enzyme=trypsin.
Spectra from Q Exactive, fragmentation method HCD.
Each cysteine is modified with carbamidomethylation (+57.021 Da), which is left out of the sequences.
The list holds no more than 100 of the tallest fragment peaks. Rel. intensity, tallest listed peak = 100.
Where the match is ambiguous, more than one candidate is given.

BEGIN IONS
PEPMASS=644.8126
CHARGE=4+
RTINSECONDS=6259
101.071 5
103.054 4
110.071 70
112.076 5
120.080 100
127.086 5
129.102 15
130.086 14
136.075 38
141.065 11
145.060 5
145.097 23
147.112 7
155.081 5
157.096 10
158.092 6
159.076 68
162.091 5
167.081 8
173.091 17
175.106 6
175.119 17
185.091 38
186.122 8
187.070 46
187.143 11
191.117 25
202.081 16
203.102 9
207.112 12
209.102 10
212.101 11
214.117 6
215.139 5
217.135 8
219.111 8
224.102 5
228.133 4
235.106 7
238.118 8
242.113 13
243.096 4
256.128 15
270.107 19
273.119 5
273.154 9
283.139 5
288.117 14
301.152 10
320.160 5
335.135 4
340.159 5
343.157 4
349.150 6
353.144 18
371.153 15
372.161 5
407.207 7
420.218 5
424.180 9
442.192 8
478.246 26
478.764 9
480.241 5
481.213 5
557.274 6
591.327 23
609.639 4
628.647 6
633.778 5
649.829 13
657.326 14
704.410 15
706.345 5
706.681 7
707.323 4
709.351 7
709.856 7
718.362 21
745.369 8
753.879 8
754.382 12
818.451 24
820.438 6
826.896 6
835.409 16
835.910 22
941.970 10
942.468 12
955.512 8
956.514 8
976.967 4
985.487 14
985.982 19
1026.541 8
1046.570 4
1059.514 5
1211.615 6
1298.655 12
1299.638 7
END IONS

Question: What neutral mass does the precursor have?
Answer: 2575.221 Da, i.e. (m/z − 1.00728) × 4.

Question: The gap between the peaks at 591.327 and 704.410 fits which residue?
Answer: The spacing of 113.083 matches leucine or isoleucine (L/I), whose residue mass is 113.084.

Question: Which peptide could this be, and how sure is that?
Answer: DATTAFSGGVYAHSNAAHNLLATMR
Confidence: secure

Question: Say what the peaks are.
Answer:
175.119: y1
407.207: y3
478.246: y4
591.327: y5
704.410: y6
818.451: y7
955.512: y8
1026.541: y9
1211.615: y11
1298.655: y12
649.829: y12++
718.362: y13++
753.879: y14++
835.409: y15++
557.274: y15+++
941.970: y18++
985.487: y19++
657.326: y19+++
706.345: y20+++
187.070: b2
288.117: b3
158.092: y1-NH3
709.351: y13-H2O++
709.856: y13-NH3++
745.369: y14-NH3++
826.896: y15-NH3++
976.967: y19-NH3++
270.107: b3-H2O
371.153: b4-H2O
442.192: b5-H2O
159.076: a2
129.102: int. GV-CO
145.060: int. SG
145.097: int. AT-CO
155.081: int. AT-H2O
157.096: int. GV
173.091: int. AT
175.106: int. TT-CO
185.091: int. TT-H2O
191.117: int. AF-CO
202.081: int. SN
203.102: int. TT
207.112: int. FS-CO
209.102: int. AH
214.117: int. GGV
219.111: int. AF
228.133: int. NL
235.106: int. FS
273.119: int. SNA
301.152: int. SGGV
320.160: int. TAF
349.150: int. FSGG
110.071: imm(H)
120.080: imm(F)
136.075: imm(Y)
706.681: y20+++ 13C
754.382: y14++ 13C
835.910: y15++ 13C
942.468: y18++ 13C
956.514: y8 13C
985.982: y19++ 13C

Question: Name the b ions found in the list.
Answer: b2 and b3.